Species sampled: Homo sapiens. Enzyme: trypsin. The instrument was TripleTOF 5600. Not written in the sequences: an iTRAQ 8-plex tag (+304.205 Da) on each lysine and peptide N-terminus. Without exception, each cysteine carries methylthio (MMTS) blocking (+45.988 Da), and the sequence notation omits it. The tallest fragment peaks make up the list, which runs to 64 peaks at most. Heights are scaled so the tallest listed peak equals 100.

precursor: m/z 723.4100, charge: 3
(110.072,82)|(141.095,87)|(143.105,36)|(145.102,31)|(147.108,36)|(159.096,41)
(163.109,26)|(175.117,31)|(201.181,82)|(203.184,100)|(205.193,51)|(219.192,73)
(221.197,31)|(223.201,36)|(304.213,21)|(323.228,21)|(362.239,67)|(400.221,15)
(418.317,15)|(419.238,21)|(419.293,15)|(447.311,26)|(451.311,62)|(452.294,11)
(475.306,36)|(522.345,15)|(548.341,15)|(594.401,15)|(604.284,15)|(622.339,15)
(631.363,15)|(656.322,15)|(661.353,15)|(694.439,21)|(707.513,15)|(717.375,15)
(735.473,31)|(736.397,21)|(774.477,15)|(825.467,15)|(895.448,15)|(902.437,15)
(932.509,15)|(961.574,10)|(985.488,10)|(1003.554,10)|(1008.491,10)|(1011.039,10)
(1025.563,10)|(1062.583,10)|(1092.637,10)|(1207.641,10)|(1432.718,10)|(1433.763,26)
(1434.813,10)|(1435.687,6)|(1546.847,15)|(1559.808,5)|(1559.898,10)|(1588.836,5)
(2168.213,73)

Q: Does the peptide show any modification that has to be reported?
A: No modification to report.

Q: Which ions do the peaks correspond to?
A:
mz,ion
2168.213,p
362.239,b1
451.311,y1
735.473,b4
1433.763,y9
594.401,a3
717.375,y9^2
1546.847,y10
961.574,b6
1092.637,y6
1207.641,y7
1588.836,b11

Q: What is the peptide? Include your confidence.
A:
* GLFLPEDENLREK (confidence 0.99)

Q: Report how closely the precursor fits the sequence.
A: The m/z calculates to 723.4106, so the error is -0.8 ppm.

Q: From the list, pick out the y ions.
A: y1, y6, y7, y9 and y10.

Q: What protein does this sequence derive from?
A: Aspartyl/asparaginyl beta-hydroxylase (ASPH, Q12797), residues 610 to 622.